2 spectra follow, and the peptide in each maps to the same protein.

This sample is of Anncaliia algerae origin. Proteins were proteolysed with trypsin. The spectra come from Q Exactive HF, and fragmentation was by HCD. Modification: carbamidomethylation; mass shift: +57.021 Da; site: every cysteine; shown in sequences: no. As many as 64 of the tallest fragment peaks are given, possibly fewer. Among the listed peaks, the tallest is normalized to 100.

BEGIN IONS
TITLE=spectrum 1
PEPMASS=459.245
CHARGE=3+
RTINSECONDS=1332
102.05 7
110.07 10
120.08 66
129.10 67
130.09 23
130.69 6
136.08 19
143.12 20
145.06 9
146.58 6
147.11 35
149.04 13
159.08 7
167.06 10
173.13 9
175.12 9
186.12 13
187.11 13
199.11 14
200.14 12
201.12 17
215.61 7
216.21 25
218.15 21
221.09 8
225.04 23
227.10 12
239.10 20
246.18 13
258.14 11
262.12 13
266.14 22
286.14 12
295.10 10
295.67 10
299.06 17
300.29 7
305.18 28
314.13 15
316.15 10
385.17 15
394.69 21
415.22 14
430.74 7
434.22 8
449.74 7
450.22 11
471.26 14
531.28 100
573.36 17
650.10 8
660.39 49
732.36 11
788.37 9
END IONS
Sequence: GKDGIFNIPESAK (99%)
Fragment annotation: imm E = 102.05, imm F = 120.08, y1-H2O = 129.10, y1-NH3 = 130.09, y1 = 147.11, b2 = 186.12, y2-H2O = 200.14, y2-NH3 = 201.12, y2 = 218.15, y5++ = 266.14, int. DGI = 286.14, y3 = 305.18, int. PES = 314.13, int. PESA = 385.17, y4 = 434.22, b5 = 471.26, y5 = 531.28, b7 = 732.36

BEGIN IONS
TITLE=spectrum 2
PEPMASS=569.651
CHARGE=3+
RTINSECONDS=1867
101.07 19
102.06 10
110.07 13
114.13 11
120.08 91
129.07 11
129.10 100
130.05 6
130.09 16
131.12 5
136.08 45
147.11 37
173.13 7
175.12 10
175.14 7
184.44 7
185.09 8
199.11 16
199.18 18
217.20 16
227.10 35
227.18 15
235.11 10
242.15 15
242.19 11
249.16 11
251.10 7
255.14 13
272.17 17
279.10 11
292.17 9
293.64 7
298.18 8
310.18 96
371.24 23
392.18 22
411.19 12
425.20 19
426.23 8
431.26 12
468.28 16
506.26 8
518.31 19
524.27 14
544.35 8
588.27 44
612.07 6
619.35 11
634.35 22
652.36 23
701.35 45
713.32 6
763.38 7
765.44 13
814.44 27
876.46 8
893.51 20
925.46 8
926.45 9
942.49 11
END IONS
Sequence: KIPEPSLQIIYDYK (99%)
Fragment annotation: imm Q = 101.07, imm E = 102.06, y1-H2O = 129.10, y1-NH3 = 130.09, imm Y = 136.08, y1 = 147.11, b2 = 242.19, y2-H2O = 292.17, int. PSL = 298.18, y2 = 310.18, int. IYD = 392.18, int. PEPS = 411.19, y3 = 425.20, b4 = 468.28, int. PEPSL = 524.27, y4 = 588.27, b6-H2O = 634.35, b6 = 652.36, y5 = 701.35, b7 = 765.44, y6 = 814.44, b8 = 893.51, y7-NH3 = 925.46, y7 = 942.49

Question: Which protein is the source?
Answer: Bromo domain-containing protein (H312_02738, A0A059EYC7).

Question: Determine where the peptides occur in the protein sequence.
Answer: GKDGIFNIPESAK (702-714), KIPEPSLQIIYDYK (1046-1059).

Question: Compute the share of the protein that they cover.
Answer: 27 of 1156 residues; coverage 2%.